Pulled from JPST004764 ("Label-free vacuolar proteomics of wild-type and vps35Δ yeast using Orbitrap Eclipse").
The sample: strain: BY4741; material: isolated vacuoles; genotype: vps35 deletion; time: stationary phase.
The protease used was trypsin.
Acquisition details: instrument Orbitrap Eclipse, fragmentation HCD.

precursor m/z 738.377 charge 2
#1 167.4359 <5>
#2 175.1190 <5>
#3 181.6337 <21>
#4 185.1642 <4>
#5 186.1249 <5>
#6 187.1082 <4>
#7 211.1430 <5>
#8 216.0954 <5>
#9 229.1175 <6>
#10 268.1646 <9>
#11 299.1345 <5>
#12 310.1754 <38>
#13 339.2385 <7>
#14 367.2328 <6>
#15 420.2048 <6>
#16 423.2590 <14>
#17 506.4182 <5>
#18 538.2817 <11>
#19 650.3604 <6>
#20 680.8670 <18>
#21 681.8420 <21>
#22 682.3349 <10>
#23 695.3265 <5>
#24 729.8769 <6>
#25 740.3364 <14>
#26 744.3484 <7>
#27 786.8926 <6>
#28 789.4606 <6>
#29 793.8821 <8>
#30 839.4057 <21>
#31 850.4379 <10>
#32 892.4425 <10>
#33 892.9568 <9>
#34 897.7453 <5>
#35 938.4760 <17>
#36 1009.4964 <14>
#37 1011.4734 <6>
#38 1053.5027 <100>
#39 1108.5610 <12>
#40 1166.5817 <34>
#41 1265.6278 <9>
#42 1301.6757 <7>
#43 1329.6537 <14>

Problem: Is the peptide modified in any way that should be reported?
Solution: Nope.

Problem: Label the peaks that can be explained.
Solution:
ion	m/z
y2 +YK	310.1754
y3 +I	423.2590
y4 +D	538.2817
y11²⁺	680.8670
b6	740.3364
b7 +V	839.4057
b7²⁺	420.2048
b8 +V	938.4760
b9 +D	1053.5027
b10 +I	1166.5817
b11 +Y	1329.6537
y7-H2O	789.4606
precursor-NH3²⁺	729.8769
DI internal	229.1175

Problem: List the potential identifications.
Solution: DRFYSAVVDIYK (99%)

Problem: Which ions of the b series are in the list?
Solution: b6, b7, b8, b9, b10 and b11.